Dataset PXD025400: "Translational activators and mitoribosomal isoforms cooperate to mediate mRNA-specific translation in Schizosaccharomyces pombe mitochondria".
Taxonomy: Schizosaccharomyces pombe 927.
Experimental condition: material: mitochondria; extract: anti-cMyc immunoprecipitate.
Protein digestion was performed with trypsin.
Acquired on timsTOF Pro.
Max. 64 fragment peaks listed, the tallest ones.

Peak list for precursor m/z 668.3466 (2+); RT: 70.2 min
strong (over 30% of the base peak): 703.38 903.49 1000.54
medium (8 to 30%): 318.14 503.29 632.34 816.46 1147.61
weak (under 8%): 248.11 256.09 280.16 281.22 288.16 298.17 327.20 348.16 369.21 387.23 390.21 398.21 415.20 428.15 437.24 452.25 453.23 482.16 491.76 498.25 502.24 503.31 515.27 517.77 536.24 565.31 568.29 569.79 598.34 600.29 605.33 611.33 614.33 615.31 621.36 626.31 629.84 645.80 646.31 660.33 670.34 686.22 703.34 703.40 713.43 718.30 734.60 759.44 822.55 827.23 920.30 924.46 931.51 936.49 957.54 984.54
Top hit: TSFPSLAEIQSR, very high
Calculated monoisotopic mass: 1334.6830 Da | Mass error: -3.3 ppm | Share of listed intensity explained: 72% | Bond coverage: 8 of 11 | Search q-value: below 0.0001 | Measured neutral mass: 1334.679 Da
Peaks accounted for: [(280.16, "internal PSL-H2O"), (298.17, "internal PSL"), (318.14, "b3-H2O+"), (369.21, "internal PSLA"), (390.21, "y3+"), (415.20, "b4-H2O+"), (452.25, "y8++"), (491.76, "y9-H2O++"), (503.29, "y4+"), (565.31, "y10-H2O++"), (614.33, "y5-H2O+"), (615.31, "b6-H2O+"), (632.34, "y5+"), (703.38, "y6+"), (816.46, "y7+"), (903.49, "y8+"), (1000.54, "y9+"), (1147.61, "y10+")]